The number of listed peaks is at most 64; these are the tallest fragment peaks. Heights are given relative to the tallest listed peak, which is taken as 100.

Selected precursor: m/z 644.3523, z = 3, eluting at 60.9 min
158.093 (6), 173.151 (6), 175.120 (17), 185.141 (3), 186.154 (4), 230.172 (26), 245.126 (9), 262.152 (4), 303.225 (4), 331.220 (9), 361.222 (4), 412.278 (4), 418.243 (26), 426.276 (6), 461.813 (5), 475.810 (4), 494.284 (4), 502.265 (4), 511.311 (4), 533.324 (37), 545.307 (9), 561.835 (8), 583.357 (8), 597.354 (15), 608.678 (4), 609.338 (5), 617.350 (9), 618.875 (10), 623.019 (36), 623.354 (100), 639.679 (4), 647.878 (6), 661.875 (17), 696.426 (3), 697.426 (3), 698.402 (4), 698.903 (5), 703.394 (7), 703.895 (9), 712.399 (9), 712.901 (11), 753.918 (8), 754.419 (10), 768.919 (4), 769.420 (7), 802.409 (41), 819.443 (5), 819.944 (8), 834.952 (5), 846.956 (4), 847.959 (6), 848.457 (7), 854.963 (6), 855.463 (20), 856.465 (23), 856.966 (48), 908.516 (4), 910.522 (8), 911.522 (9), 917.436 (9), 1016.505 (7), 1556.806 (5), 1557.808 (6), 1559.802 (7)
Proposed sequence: (+229.16)-TYK(+229.16)VDGAETM(+15.99)VSR (prob. 99%)
Mods: a TMT 6/10/11-plex tag on the N-terminus, a TMT 6/10/11-plex tag on K3 and oxidation on M10
Theoretical neutral mass: 1930.0236 Da
Mass error: +6.0 ppm
Share of listed intensity explained: 42%
Bond coverage: 12 of 12
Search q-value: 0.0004
Organism: Desulfitobacterium hafniense
Residues the ladder does not order: none
Ions assigned: y1-NH3 = 158.093, y1 = 175.120, cleaved tag = 230.172, y2-NH3 = 245.126, y2 = 262.152, a1 = 303.225, b1 = 331.220, y3 = 361.222, b3++ = 426.276, b4++ = 475.810, b2 = 494.284, b5++ = 533.324, y5-CH4SO = 545.307, b6++ = 561.835, b7++ = 597.354, parent-CH4SO+++ = 623.019, b8++ = 661.875, b9-H2O++ = 703.394, b9-H2O++ isotope = 703.895, b9++ = 712.399, b9++ isotope = 712.901, y8-CH4SO = 802.409, y9-CH4SO = 917.436, y10-CH4SO = 1016.505

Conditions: The origin of the sample is Desulfitobacterium hafniense DCB-2. Conditions of this sample: strain: DCB-2; material: cells; extract: OFF-Gel peptide fraction; fraction: 07. The enzyme used for digestion was trypsin. The measurements used Orbitrap Fusion Lumos as the mass spectrometer and HCD for fragmentation.